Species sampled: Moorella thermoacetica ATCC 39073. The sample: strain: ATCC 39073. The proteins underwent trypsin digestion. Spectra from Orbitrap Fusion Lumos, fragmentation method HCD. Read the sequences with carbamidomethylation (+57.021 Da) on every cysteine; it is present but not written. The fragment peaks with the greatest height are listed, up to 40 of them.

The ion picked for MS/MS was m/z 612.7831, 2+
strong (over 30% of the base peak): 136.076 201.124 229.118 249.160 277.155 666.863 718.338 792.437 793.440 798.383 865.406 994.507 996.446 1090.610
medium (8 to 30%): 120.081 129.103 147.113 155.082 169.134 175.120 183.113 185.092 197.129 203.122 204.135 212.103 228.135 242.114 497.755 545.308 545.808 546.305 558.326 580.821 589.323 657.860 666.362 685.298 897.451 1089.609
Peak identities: y1 +R (175.12); y6 (718.34); y7 +F (865.41); y8 +M (996.45); b2 +VE (229.12); a2 (201.12); F immonium (120.08)
Top hit: VEMFGDEIER (confidence 0.90)
PTMs: none
Monoisotopic mass: 1223.5492 Da
Stretches of unproven order: V1-E2, G5-E9